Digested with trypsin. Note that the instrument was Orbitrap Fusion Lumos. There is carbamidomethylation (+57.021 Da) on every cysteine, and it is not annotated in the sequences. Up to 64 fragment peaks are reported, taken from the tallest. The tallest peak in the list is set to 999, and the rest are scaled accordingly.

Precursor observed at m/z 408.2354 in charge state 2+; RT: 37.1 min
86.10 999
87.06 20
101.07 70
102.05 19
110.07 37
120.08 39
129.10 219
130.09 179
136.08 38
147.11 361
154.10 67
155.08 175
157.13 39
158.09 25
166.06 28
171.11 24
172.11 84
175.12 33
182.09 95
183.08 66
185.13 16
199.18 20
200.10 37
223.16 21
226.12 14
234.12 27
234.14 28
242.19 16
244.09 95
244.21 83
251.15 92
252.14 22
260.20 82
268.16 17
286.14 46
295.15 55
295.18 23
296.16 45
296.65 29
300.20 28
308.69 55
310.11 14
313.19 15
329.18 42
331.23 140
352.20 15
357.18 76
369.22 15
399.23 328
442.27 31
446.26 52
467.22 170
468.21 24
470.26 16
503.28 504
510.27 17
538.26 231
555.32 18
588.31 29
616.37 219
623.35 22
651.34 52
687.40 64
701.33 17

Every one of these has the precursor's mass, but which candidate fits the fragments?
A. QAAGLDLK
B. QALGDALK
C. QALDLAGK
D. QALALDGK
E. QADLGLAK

Candidate B: QALGDALK. In terms of matched b and y ions, the counts are 6 for A, 11 for B, 8 for C, 8 for D and 6 for E.

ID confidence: 0.99
Annotated peaks: 86.10 Imm-L/I, 101.07 a1, 129.10 y1-H2O, 130.09 y1-NH3, 147.11 y1, 157.13 int(AL-CO), 171.11 int(LG), 172.11 a2, 182.09 b2-H2O, 183.08 b2-NH3, 185.13 int(AL), 200.10 b2, 242.19 y2-H2O, 244.09 int(GDA), 252.14 y5++, 260.20 y2, 286.14 int(LGD), 295.18 b3-H2O, 296.16 b3-NH3, 308.69 y6++, 313.19 b3, 331.23 y3, 352.20 b4-H2O, 357.18 int(ALGD), 399.23 prec-H2O++, 446.26 y4, 467.22 b5-H2O, 468.21 b5-NH3, 503.28 y5, 538.26 b6-H2O, 616.37 y6, 651.34 b7-H2O, 687.40 y7